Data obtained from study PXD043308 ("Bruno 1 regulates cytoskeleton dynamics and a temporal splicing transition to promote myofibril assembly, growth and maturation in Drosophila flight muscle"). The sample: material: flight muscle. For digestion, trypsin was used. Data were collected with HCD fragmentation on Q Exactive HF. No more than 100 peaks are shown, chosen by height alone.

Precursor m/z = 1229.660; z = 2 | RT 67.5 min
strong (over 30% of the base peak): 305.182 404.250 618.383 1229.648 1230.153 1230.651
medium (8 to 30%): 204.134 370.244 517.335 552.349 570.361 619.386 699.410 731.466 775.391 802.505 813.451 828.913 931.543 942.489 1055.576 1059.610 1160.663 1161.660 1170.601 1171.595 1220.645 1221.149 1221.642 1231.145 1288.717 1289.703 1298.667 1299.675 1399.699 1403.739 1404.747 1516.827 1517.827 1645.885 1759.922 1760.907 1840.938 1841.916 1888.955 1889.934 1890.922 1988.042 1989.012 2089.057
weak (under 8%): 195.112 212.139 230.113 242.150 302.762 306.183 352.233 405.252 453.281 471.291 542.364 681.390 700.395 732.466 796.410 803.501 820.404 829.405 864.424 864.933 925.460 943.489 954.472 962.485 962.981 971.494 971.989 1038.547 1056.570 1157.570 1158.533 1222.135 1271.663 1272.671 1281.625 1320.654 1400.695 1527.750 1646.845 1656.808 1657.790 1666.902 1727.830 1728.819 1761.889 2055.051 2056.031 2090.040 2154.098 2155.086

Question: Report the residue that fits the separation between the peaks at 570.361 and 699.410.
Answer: Measured gap 129.049 versus residue mass 129.043: a match to glutamate (E).

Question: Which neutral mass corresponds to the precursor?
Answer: From (m/z − 1.00728) × 2 we get 2457.305 Da.

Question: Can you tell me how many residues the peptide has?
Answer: Its length is 22 residues.

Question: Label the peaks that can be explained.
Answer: y2 204.13, y3 305.18, y4 404.25, y5 517.34, y6 618.38, y7 731.47, y8 802.51, y9 931.54, y10 1059.61, y11 1160.66, y12 1288.72, y13 1403.74, y14 1516.83, y15 1645.89, y16 1759.92, y17 1888.96, y18 1988.04, y19 2089.06, b3 370.24, b4 471.29, b5 570.36, b6 699.41, b7 813.45, b8 942.49, b9 1055.58, b10 1170.60, b11 1298.67, b12 1399.70, b13 1527.75, b14 1656.81, b14^2+ 828.91, b15 1727.83, b15^2+ 864.42, b16 1840.94, b17^2+ 971.49, b18 2055.05, b19 2154.10, y12-17 1271.66, b3-18 352.23, b4-18 453.28, b5-18 552.35, b6-18 681.39, b7-17 796.41, b8-17 925.46, b9-17 1038.55, b11-17 1281.63, b14-17^2+ 820.40, b17-18^2+ 962.49, a5 542.36, p-18^2+ 1220.65, p-17^2+ 1221.15, int QT 230.11, int IQ 242.15, y3 13C 306.18, y4 13C 405.25, y6 13C 619.39, y7 13C 732.47, b8 13C 943.49, b17-18^2+ 13C 962.98, b17^2+ 13C 971.99, b9 13C 1056.57, y11 13C 1161.66, b10 13C 1171.60, p-17^2+ 13C 1221.64, p-17^2+ 13C2 1222.14, y12-17 13C 1272.67, b11 13C 1299.68, b12 13C 1400.70, y13 13C 1404.75, y14 13C 1517.83, b15 13C 1728.82, b19 13C 2155.09

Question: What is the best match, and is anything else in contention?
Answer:
1. KIQTVENELDQTQEALTLVTGK: 99%

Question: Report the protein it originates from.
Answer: Tropomyosin-1, isoforms 33/34 (Tm1, P49455), residues 49 to 70; number of other genes with the same peptide: 2.

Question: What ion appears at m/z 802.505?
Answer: m/z 802.505 is y8: the last 8 residues (ALTLVTGK), charge 1+.

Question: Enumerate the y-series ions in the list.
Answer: y2, y3, y4, y5, y6, y7, y8, y9, y10, y11, y12, y13, y14, y15, y16, y17, y18 and y19.

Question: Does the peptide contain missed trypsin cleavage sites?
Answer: The enzyme failed to cut after K1, giving a count of 1.